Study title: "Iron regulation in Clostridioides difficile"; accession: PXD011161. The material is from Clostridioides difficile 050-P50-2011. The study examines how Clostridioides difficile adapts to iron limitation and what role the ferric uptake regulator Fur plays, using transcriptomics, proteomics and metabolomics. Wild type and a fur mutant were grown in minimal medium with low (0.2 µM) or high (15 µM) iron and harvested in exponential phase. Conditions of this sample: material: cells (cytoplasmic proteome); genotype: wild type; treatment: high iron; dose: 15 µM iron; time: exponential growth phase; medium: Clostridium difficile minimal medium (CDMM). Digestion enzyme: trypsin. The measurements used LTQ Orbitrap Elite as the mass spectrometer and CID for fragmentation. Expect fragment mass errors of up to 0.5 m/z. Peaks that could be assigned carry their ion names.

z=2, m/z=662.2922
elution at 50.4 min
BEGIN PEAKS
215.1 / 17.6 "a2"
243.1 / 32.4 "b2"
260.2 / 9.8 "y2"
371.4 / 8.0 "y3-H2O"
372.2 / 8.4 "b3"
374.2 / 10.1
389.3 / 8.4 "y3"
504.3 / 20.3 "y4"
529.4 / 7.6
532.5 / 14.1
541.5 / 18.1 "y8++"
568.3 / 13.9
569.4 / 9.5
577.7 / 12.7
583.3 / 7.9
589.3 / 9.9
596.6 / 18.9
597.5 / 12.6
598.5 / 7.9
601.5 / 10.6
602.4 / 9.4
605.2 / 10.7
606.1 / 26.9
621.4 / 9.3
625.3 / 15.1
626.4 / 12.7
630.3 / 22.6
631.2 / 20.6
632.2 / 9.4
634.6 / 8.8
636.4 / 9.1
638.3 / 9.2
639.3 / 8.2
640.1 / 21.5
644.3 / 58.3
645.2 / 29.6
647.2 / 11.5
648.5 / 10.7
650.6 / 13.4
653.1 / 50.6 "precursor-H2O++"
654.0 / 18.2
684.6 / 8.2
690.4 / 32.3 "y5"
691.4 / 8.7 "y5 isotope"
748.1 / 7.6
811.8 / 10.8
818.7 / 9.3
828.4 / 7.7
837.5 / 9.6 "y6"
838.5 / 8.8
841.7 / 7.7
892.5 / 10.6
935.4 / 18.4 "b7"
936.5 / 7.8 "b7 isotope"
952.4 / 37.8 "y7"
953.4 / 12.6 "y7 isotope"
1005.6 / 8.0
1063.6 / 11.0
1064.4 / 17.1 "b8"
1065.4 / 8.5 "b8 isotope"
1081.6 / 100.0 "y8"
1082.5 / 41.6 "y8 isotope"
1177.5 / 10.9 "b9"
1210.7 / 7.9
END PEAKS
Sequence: IEEDM[+15.9949]WDEIK
Probability: 99%
Mods: oxidation on M5; Chemical formula: C57H86N12O22S; Calculated monoisotopic mass: 1322.5700 Da; Mass error: -0.1 ppm; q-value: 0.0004; Observed mass: 1322.570 Da